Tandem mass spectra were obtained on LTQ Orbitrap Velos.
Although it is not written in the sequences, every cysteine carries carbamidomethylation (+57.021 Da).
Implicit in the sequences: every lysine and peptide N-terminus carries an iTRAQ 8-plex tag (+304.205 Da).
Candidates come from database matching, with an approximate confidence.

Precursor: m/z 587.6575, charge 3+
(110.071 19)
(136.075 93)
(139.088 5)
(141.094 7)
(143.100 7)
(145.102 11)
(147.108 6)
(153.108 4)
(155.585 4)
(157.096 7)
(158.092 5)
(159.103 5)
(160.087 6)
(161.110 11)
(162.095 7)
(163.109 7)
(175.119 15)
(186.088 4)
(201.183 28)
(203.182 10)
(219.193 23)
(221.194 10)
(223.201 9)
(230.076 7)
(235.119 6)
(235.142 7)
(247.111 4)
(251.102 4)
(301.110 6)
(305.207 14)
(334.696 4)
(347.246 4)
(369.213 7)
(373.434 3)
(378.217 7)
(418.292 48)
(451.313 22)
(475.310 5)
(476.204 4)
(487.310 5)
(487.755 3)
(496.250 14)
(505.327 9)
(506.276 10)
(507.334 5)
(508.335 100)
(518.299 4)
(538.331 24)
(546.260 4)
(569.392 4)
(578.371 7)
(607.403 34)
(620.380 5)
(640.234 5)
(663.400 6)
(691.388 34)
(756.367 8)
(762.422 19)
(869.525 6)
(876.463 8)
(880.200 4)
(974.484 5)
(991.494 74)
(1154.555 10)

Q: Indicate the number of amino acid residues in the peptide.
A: 11 residues.

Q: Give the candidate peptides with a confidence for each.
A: LSGEANDYVGK
Confidence: 99%
Next best: none found

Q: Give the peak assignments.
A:
| m/z | ion |
|---|---|
| 451.313 | y1 |
| 508.335 | y2 |
| 607.403 | y3 |
| 418.292 | b1 |
| 505.327 | b2 |
| 691.388 | b4 |
| 762.422 | b5 |
| 876.463 | b6 |
| 991.494 | b7 |
| 1154.555 | b8 |
| 487.310 | b2-18 |
| 663.400 | a4 |
| 157.096 | internal-VG |
| 158.092 | internal-AN-28 |
| 186.088 | internal-AN |
| 230.076 | internal-ND |
| 301.110 | internal-AND |
| 136.075 | Imm-Y |
| 305.207 | tag ion |

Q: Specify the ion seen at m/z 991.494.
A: The signal at m/z 991.494 corresponds to b7, namely the first 7 residues (LSGEAND), charge 1+.

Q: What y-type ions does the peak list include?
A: y1, y2 and y3.